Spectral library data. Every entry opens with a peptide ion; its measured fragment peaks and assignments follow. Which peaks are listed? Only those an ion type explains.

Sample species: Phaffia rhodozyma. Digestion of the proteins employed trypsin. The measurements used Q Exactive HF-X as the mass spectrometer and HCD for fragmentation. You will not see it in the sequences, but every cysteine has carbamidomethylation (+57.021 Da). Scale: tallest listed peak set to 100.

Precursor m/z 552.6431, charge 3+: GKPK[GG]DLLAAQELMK
129.102	100	y1-18
130.086	10	y1-17
147.113	15	y1
169.097	9	b2-17
186.124	42	b2
271.140	7	int. AAQ
278.153	13	y2
329.145	9	int. AQE
391.238	12	y3
400.182	13	int. AAQE
442.229	7	int. AQEL
455.225	12	int. PK[GG]D
520.281	14	y4
568.308	23	int. PK[GG]DL
631.309	10	y5-17
640.339	7	b5
648.339	20	y5
681.393	23	int. PK[GG]DLL
719.375	49	y6
735.902	12	y12^2+
736.405	12	b6-17
752.426	7	int. PK[GG]DLLA
753.426	29	b6
790.413	72	y7
866.508	9	b7
903.497	10	y8
Chance of being right: 0.98

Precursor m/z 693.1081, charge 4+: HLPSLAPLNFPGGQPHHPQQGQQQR
110.071	14	immonium H
120.081	52	immonium F
175.119	10	y1
183.149	11	int. LP-28
211.144	9	int. LP
223.155	22	a2
251.150	40	b2
280.165	5	int. LPS-18
298.176	8	int. LPS
310.181	7	b6^2+
325.187	39	int. PLN
340.162	12	int. PGGQ
358.708	10	b7^2+
369.213	8	int. PSLA
485.246	10	y8^2+
545.803	7	b10^2+
548.318	9	b5
553.774	6	y9^2+
560.608	34	y15^3+
574.273	7	int. PGGQPH
619.356	63	b6
670.832	23	y11^2+
744.372	5	y6
791.881	23	y14^2+
829.490	10	b8
831.895	8	y15-17^2+
840.407	100	y15^2+
913.940	12	y16^2+
943.535	24	b9
969.485	37	y8
970.959	5	y17^2+
1076.027	7	y19^2+
1090.597	8	b10
1106.547	10	y9
1340.651	5	y11
Chance of being right: 0.99

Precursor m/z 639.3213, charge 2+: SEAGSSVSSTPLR
175.119	33	y1
189.087	55	a2
216.098	16	int. AGS
217.082	100	b2
260.124	37	a3
288.119	19	b3
385.255	30	y3
573.334	29	y5
660.368	95	y6
759.432	32	y7
846.469	44	y8
933.498	27	y9
990.519	43	y10
1061.558	53	y11
Chance of being right: 0.99

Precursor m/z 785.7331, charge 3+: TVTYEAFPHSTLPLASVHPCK
110.072	8	immonium H
129.102	8	y1-18
136.076	49	immonium Y
173.128	100	a2
201.123	43	b2
235.119	13	int. PH
237.123	15	int. TY-28
258.090	6	int. PC
265.118	9	int. TY
284.160	6	b3-18
302.170	12	b3
307.143	6	y2
394.160	5	int. TYE
404.196	34	y3
465.198	5	int. TYEA
504.767	8	y9^2+
536.281	8	int. PHSTL
605.337	5	int. PLASVH
715.363	5	y13-17^2+
723.878	6	y13^2+
763.399	5	y14-18^2+
772.406	27	y14^2+
798.389	11	y7
845.938	8	y15^2+
881.453	6	y16^2+
945.980	12	y17^2+
1008.527	42	y9
1027.505	14	y18^2+
1078.034	32	y19^2+
1309.694	14	y12
1543.796	13	y14
Chance of being right: 0.99

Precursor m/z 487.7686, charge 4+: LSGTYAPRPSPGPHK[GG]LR
110.071	16	immonium H
136.076	62	immonium Y
173.129	48	a2
175.119	51	y1
201.123	21	b2
240.134	20	b3-18
246.108	17	int. SGT
258.145	66	b3
341.193	15	int. RPS
382.729	20	y5^2+
459.767	20	y7^2+
530.627	23	y13^3+
564.308	19	y14^3+
583.316	50	y15^3+
612.325	14	y16^3+
612.662	28	y16^3+ isotope
669.872	14	y11-17^2+
678.386	100	y11^2+
713.904	86	y12^2+
795.436	82	y13^2+
845.960	24	y14^2+
Chance of being right: 0.99

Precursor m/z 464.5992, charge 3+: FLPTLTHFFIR
110.071	7	immonium H
120.081	100	immonium F
175.119	15	y1
233.165	79	a2
261.160	13	b2
288.203	6	y2
294.181	8	int. LPT-18
312.192	5	int. LPT
360.203	19	y5^2+
377.881	22	y9^3+
401.721	3	y6-18^2+
410.726	18	y6^2+
435.271	15	y3
467.269	10	y7^2+
508.788	7	y8-18^2+
517.793	24	y8^2+
550.297	4	int. PTLTH
557.313	7	y9-18^2+
566.318	31	y9^2+
582.340	31	y4
719.398	26	y5
820.446	33	y6
933.529	19	y7
1034.578	13	y8
Chance of being right: 0.99